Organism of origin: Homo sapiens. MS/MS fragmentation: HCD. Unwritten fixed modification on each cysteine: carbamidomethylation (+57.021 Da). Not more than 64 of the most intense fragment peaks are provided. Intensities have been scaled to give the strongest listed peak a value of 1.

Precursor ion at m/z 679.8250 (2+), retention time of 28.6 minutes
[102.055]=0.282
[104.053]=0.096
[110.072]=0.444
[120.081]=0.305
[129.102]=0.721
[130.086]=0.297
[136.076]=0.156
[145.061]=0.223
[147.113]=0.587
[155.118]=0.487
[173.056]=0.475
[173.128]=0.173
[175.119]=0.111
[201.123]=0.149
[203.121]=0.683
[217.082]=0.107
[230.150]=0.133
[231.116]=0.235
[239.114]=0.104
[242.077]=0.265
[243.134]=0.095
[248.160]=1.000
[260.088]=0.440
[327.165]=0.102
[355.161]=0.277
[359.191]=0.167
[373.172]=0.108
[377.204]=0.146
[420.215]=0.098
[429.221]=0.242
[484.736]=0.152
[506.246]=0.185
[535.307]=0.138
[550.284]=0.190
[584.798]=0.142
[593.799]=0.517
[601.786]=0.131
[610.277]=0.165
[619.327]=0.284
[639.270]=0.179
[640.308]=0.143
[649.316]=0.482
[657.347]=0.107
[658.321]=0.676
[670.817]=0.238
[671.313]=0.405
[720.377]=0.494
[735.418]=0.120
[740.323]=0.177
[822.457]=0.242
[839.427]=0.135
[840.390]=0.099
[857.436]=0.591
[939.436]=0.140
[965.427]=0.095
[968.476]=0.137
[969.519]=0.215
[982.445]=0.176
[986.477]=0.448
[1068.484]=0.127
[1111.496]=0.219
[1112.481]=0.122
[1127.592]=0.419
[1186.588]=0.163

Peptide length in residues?
The peptide has 11 residues.

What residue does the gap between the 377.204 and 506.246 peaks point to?
It works out to 129.042, which fits glutamate (E) (residue mass 129.043).

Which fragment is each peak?
147.11 y1, 248.16 y2, 377.20 y3, 506.25 y4, 619.33 y5, 720.38 y6, 857.44 y7, 429.22 y7++, 986.48 y8, 550.28 y9++, 1186.59 y10, 593.80 y10++, 173.06 b1, 260.09 b2, 373.17 b3, 639.27 b5, 740.32 b6, 982.45 b8, 1111.50 b9, 129.10 y1-H2O, 130.09 y1-NH3, 230.15 y2-H2O, 359.19 y3-H2O, 839.43 y7-H2O, 420.22 y7-H2O++, 968.48 y8-H2O, 484.74 y8-H2O++, 584.80 y10-H2O++, 242.08 b2-H2O, 355.16 b3-H2O, 145.06 a1, 670.82 p-H2O++, 671.31 p-NH3++, 173.13 int. SL-CO, 201.12 int. SL, 239.11 int. HT, 243.13 int. LE, 102.06 E immonium, 110.07 H immonium

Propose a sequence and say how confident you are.
[+43.0058]-ESLEHTLEETK
Estimated probability: 0.99
Other possibilities: none found

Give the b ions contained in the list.
b1, b2, b3, b5, b6, b8 and b9.